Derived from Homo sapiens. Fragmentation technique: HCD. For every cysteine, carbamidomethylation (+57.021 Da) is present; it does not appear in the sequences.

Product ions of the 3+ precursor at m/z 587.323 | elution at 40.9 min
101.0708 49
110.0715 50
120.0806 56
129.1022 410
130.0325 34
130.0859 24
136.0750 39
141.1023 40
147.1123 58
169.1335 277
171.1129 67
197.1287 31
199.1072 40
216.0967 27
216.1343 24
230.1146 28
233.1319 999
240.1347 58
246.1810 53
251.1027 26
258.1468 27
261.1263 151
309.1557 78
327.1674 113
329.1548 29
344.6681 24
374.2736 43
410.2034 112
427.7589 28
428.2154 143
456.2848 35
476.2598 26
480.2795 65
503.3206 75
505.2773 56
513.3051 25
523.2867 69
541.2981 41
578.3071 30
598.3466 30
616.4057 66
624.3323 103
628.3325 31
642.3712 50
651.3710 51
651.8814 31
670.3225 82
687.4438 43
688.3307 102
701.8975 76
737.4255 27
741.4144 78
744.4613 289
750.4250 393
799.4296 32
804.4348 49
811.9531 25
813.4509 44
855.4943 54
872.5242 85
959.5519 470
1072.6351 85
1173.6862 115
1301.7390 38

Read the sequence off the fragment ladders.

The neutral mass is 1758.947 Da for the 3+ precursor at m/z 587.323.

y series, C-terminal end first, starting from the mass of water plus a proton (19.018):
y1 147.1123: +128.0945 = K
y2 246.1810: +99.0687 = V
y3 374.2736: +128.0926 = K
y4 503.3206: +129.0470 = E
y5 616.4057: +113.0851 = L/I
y6 687.4438: +71.0381 = A
y7 744.4613: +57.0175 = G
y8 872.5242: +128.0629 = Q
y9 959.5519: +87.0277 = S
y10 1072.6351: +113.0832 = L/I
y11 1173.6862: +101.0511 = T
y12 1301.7390: +128.0528 = Q
Gap between the last y ion and the whole peptide (MH+): 458.22 = an unread stretch

The b series goes from the N-terminus, and its starting value is a proton (1.007):
b2 261.1263: +260.1190 = a gap consistent with L/I + M(+15.99), or P + Y
b? 688.3307: +427.2044 = an unread stretch

Between the cleavages of b 261.1263 and y 1301.7390, by the precursor mass: 198.10 = a gap consistent with P + T

Partial sequence: <260.1190><198.10>QTLSQGALEKVK. Any L could be I.

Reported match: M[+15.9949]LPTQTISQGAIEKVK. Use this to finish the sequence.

The gap of 260.1190 is M[+15.9949]L, calculated 260.119.
The gap of 198.10 is PT, calculated 198.100.
The peptide's calculated mass is 1758.955 Da.

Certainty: firm
Annotated peaks: 101.0708 [Q immonium] | 129.1022 [y1-H2O] | 130.0859 [y1-NH3] | 147.1123 [y1] | 171.1129 [int. PT-CO] | 197.1287 [b2-CH4SO] | 199.1072 [int. PT] | 216.0967 [int. SQ] | 230.1146 [int. TQ] | 233.1319 [a2] | 240.1347 [int. EK-H2O] | 246.1810 [y2] | 258.1468 [int. EK] | 261.1263 [b2] | 309.1557 [int. PTQ-H2O] | 327.1674 [int. PTQ] | 374.2736 [y3] | 427.7589 [y8-H2O^2] | 428.2154 [int. PTQT] | 480.2795 [y9^2] | 503.3206 [y4] | 523.2867 [b5-CH4SO] | 541.2981 [int. PTQTI] | 616.4057 [y5] | 624.3323 [b6-CH4SO] | 628.3325 [int. PTQTIS] | 642.3712 [y12-H2O^2] | 651.3710 [y12^2] | 670.3225 [b6-H2O] | 687.4438 [y6] | 688.3307 [b6] | 701.8975 [y13^2] | 741.4144 [y14-H2O^2] | 744.4613 [y7] | 750.4250 [y14^2] | 855.4943 [y8-NH3] | 872.5242 [y8] | 959.5519 [y9] | 1072.6351 [y10] | 1173.6862 [y11] | 1301.7390 [y12]